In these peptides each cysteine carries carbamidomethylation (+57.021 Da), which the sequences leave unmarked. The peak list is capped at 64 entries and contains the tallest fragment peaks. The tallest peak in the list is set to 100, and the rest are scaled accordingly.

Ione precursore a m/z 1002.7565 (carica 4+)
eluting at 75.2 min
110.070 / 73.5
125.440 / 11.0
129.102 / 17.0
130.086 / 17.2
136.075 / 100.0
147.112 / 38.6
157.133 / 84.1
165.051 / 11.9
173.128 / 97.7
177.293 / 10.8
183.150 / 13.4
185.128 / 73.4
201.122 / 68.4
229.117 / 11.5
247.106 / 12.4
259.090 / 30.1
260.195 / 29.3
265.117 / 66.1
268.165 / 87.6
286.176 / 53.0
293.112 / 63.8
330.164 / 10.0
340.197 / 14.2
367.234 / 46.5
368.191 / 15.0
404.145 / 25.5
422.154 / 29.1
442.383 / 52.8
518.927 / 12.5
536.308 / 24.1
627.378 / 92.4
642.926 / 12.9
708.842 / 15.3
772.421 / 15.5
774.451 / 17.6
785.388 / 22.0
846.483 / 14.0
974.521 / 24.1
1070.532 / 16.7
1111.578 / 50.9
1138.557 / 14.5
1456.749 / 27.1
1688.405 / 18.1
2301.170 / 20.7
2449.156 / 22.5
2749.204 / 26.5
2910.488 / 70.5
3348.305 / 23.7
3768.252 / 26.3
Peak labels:
y1 +K 147.11
y2 +L 260.20
y6 627.38
y7 +F 774.45
y9 +EA 974.52
y10 +H 1111.58
y21++ 1138.56
y27 2910.49
b2 +AI 185.13
b3 +T 286.18
y1-H2O 129.10
y1-NH3 130.09
b3-H2O 268.17
b4-H2O 367.23
a2 157.13
internal TV-CO 173.13
internal TV 201.12
internal VE 229.12
internal EE 259.09
internal EY-CO 265.12
internal EY 293.11
internal TVE 330.16
internal PGNV 368.19
internal EYE-H2O 404.15
internal EYE 422.15
imm H 110.07
imm Y 136.08
Suggested sequence: AITVEYEEYPPILDVHQAMSPEATVLHEAFPGNVLK
Confidence in the match: highly likely
Chemical formula: C183H279N43O56S; Precursor error: -1.4 ppm; Explained intensity: 76%; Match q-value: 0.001; From protein: Aldehyde oxidase/xanthine dehydrogenase a/b hammerhead domain-containing protein (HMPREF9195_01260, A0AA87TGM8); Measured neutral mass: 4006.997 Da; Residues whose order the peaks leave open: A1-I2, V4-Y9, P10-V15, H16-L26, E28-A29, P31-V34

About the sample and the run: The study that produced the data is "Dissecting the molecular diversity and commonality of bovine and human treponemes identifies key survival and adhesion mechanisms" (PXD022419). Sample details: material: cell pellet. The enzyme used for digestion was trypsin. Instrument of acquisition: Q Exactive.